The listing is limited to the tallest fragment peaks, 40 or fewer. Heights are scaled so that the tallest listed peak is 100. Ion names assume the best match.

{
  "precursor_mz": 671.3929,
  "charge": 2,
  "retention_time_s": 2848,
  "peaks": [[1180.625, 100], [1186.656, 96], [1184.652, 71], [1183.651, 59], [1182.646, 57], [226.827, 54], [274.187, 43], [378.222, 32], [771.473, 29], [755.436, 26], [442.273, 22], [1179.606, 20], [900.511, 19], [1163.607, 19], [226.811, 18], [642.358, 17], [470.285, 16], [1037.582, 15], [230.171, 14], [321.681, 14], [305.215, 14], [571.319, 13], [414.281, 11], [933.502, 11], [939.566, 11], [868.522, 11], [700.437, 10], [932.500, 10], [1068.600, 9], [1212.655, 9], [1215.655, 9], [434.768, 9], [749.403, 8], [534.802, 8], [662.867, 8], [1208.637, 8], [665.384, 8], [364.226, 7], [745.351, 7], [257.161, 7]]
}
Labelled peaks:
274.187: y2
700.437: y6
771.473: y7
900.511: y8
442.273: b1
571.319: b2
642.358: b3
755.436: b4
378.222: b4++
868.522: b5
434.768: b5++
939.566: b6
470.285: b6++
1068.600: b7
534.802: b7++
257.161: y2-NH3
414.281: a1
305.215: whole tag
Ranking:
* (tmtpro)-HEALIAEVR (0.99)
Bonds covered: 7 of 8 | Source protein: Fructose-1,6-bisphosphatase (glpX, Q6MLT6) | Protein's organism: Bdellovibrio bacteriovorus | Order taken from the database: V8-R9

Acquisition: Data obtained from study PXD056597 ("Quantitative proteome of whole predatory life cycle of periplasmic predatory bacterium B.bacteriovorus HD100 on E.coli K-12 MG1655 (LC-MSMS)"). The sample was sourced from Bdellovibrio bacteriovorus HD100. Recorded for this sample: strain: HD100 and K-12 MG1655; material: cell pellet; genotype: wild type; medium: Ca/HEPES buffer. The proteins were cleaved with trypsin. Instrument for these spectra: Orbitrap Fusion Lumos.